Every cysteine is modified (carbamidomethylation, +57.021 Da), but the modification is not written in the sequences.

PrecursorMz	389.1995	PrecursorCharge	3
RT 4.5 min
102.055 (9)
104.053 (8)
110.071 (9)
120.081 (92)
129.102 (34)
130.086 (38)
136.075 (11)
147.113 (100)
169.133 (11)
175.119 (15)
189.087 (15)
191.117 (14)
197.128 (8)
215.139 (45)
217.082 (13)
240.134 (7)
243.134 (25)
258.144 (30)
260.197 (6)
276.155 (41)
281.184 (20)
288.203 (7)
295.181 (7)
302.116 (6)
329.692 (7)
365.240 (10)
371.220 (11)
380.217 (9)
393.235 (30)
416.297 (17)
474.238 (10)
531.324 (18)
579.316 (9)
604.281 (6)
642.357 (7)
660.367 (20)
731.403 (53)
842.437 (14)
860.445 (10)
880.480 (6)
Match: FASEAEDKIR 99%
Molecular formula: C50H80N14O18
Monoisotopic mass: 1164.5775 Da
Error: -0.7 ppm
Matched intensity: 35%
Cleavages seen: 8 of 9
Observed mass: 1164.577 Da
Fragment annotation: 175.119 = y(1), 288.203 = y(2), 416.297 = y(3), 531.324 = y(4), 660.367 = y(5), 731.403 = y(6), 860.445 = y(7), 474.238 = y(8)^2, 642.357 = y(5)-18, 842.437 = y(7)-18, 191.117 = a(2), 102.055 = Imm-E, 120.081 = Imm-F

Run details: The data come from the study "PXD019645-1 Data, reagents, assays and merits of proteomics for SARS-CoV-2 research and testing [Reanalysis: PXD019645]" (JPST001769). Enzyme: trypsin. Instrument used: Orbitrap Fusion Lumos.